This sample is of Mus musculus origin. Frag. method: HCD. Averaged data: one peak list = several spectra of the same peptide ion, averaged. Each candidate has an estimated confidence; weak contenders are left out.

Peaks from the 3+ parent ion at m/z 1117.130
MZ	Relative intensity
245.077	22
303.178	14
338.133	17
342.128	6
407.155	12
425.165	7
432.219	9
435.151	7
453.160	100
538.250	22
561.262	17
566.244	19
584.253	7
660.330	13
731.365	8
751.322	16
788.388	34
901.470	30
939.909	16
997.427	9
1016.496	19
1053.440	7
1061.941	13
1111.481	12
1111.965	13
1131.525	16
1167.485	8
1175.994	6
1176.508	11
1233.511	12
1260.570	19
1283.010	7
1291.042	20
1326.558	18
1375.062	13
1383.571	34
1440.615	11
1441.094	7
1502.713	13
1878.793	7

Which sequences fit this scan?
EPEDINADDEVEDTC(cam)DNKEDDLGAVEEQR 0.99

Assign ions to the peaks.
internal ED at 245.077 | y2 at 303.178 | b3-H2O at 338.133 | internal PED at 342.128 | y3 at 432.219 | b4-H2O at 453.160 | y4 at 561.262 | b5-H2O at 566.244 | b5 at 584.253 | y5 at 660.330 | y6 at 731.365 | b7-H2O at 751.322 | y7 at 788.388 | y8 at 901.470 | y16²⁺ at 939.909 | y17²⁺ at 997.427 | y9 at 1016.496 | y18-NH3²⁺ at 1053.440 | y18²⁺ at 1061.941 | y19²⁺ at 1111.481 | y19²⁺+i at 1111.965 | y10 at 1131.525 | y20²⁺ at 1175.994 | y20²⁺+i at 1176.508 | y21²⁺ at 1233.511 | y11 at 1260.570 | y22²⁺ at 1291.042 | y23²⁺ at 1326.558 | y24-NH3²⁺ at 1375.062 | y24²⁺ at 1383.571 | y13 at 1502.713 | y16 at 1878.793